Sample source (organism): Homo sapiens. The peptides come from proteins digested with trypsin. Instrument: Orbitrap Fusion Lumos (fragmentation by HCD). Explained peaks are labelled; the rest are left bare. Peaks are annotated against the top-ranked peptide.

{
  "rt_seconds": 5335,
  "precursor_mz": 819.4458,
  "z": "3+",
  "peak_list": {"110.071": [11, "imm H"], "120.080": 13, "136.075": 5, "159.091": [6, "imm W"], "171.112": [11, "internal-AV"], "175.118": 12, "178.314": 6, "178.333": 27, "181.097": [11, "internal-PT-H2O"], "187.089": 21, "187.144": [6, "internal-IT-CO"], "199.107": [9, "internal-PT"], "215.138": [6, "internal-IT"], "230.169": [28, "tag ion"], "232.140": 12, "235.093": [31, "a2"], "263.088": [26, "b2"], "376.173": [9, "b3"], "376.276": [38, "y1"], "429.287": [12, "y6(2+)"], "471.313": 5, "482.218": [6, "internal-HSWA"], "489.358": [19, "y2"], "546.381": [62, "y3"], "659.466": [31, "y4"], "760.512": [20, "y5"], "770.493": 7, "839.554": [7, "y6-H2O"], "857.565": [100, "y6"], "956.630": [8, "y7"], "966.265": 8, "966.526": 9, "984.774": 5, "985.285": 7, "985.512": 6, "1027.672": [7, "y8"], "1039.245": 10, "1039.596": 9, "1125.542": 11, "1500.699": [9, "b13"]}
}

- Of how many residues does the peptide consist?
  Length: 20 residues.

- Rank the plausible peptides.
  #1 MMITSQDVLHSWAVPTLGLK[TMT6plex] [99%]

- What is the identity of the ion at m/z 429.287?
  mz=429.287; ion=y6(2+); description=the last 6 residues (PTLGLK), charge 2+

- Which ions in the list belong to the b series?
  b2, b3 and b13.

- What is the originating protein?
  Cytochrome c oxidase subunit 2 (MT-CO2, P00403), residues 152 to 171.

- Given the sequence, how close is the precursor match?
  Taking 819.4463 as the calculated m/z, the error equals -0.6 ppm.